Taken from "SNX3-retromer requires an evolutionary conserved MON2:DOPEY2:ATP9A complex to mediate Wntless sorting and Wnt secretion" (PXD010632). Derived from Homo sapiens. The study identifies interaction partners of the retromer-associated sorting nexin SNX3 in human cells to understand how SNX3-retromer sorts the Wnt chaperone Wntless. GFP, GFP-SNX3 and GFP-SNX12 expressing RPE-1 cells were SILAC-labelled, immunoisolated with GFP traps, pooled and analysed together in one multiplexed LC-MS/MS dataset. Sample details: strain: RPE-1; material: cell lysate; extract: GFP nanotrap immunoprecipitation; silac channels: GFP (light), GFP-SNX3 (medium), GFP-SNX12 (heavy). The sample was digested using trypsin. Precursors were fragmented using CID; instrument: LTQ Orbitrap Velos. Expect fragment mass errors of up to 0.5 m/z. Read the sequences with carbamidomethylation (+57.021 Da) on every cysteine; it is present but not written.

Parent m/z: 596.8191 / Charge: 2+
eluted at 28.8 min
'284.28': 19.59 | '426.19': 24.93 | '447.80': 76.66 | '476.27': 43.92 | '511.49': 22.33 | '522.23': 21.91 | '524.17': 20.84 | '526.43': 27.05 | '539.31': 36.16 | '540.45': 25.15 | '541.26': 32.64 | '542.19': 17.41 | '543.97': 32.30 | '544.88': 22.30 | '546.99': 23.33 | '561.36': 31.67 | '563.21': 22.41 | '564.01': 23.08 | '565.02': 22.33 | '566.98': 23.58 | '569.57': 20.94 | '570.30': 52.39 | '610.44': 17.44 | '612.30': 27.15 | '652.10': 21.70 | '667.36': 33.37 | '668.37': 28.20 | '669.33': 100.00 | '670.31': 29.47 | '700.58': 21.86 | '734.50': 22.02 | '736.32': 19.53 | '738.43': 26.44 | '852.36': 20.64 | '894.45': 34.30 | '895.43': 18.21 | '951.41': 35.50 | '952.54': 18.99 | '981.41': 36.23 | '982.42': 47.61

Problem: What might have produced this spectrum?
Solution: {"LGAGPQGAQEVR(+10)": "near certain"}

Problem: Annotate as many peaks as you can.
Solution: 284.28 = y2; 447.80 = y8²⁺; 476.27 = y9²⁺; 524.17 = b6; 541.26 = y4; 563.21 = b7-H2O; 612.30 = y5; 669.33 = y6; 670.31 = y6 iso1; 894.45 = y8; 895.43 = y8 iso1; 951.41 = y9; 952.54 = y9 iso1

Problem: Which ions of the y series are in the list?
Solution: y2, y4, y5, y6, y8 and y9.

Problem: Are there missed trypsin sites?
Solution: None present.